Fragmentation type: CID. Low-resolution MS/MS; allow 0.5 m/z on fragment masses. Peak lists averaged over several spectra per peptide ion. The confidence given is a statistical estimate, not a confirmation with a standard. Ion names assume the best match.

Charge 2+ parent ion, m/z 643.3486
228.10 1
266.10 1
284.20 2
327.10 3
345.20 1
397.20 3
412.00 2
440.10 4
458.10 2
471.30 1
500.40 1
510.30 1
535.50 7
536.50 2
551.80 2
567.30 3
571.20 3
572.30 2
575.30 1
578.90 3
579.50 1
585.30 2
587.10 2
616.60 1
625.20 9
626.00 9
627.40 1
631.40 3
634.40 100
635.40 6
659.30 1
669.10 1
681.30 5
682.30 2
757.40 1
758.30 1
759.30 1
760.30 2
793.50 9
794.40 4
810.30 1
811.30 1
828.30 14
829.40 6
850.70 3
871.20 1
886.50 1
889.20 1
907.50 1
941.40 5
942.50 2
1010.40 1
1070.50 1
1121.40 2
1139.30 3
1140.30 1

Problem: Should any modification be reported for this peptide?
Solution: No modification to report.

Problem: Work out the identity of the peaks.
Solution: [(327.10, "b_4-H2O"), (397.20, "y_3"), (440.10, "b_5-H2O"), (535.50, "y_10++"), (567.30, "y_5"), (578.90, "y_11++"), (634.40, "precursor-H2O++"), (681.30, "y_6"), (682.30, "y_6 13C"), (828.30, "y_7"), (829.40, "y_7 13C"), (941.40, "y_8"), (942.50, "y_8 13C")]

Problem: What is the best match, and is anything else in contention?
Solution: ESGAIFNGIIHK
Chance of being right: 99%

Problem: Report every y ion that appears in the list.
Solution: y3, y5, y6, y7, y8, y10 and y11.

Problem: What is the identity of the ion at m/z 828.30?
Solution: It is y_7 at m/z 828.30: the last 7 residues (FNGIIHK), charge 1+.

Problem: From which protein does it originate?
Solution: Ribosomal RNA large subunit methyltransferase F (rlmF, P75782), residues 164 to 175.